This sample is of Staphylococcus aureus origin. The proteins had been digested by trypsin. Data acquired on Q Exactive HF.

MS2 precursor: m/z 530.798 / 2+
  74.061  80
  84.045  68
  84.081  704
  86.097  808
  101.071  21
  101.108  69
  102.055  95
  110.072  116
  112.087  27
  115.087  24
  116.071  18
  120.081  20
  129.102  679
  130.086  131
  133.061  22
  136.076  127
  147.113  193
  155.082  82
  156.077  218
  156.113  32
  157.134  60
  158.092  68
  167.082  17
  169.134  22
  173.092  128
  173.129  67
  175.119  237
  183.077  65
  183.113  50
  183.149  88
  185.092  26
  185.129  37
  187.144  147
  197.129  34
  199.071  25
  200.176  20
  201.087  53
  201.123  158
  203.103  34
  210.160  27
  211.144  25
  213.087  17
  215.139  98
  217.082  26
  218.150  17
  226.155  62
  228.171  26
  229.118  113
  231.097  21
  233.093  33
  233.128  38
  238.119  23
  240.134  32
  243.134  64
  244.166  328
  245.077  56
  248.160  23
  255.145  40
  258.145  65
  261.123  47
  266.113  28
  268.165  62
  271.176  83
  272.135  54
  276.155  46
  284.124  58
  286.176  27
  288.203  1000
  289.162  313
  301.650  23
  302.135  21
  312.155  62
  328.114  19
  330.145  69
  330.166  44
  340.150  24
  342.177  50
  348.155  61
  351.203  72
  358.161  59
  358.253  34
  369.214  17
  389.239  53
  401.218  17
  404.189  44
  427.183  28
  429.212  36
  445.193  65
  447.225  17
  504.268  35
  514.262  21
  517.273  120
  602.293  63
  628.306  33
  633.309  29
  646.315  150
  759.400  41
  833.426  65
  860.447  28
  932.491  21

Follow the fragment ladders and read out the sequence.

Given a precursor m/z of 530.798 and a charge of 2+, the neutral mass equals 1059.581 Da.

The y series goes from the C-terminus, and its starting value is water plus a proton (19.018):
y1 147.113: +128.095 = K
y2 276.155: +129.042 = E
y3 389.239: +113.084 = L/I
y4 504.268: +115.029 = D
y5 633.309: +129.041 = E
y7 833.426: +200.117 = a gap that may be L/I + S, or T + V (this step gives no order)
y8 932.491: +99.065 = V
Whole peptide (MH+) minus the last y ion: 128.10 = K

From these steps alone: KV<gap 200.117>EDLEK. L stands for leucine or isoleucine, which have the same mass.

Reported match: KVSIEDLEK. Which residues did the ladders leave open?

- SI: calculated 200.116, observed 200.117
Total: 1059.581 Da calculated, 1059.581 Da from the precursor.

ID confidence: very high, 99%
Fragment ions: immonium E-H2O = 84.05; immonium K-NH3 = 84.08; immonium L/I = 86.10; a1 = 101.11; immonium E = 102.06; y1-H2O = 129.10; y1-NH3 = 130.09; y1 = 147.11; a2 = 200.18; b2-H2O = 210.16; b2-NH3 = 211.14; b2 = 228.17; y2-H2O = 258.15; y2 = 276.16; y3 = 389.24; y4 = 504.27; y5 = 633.31; y7 = 833.43; y8 = 932.49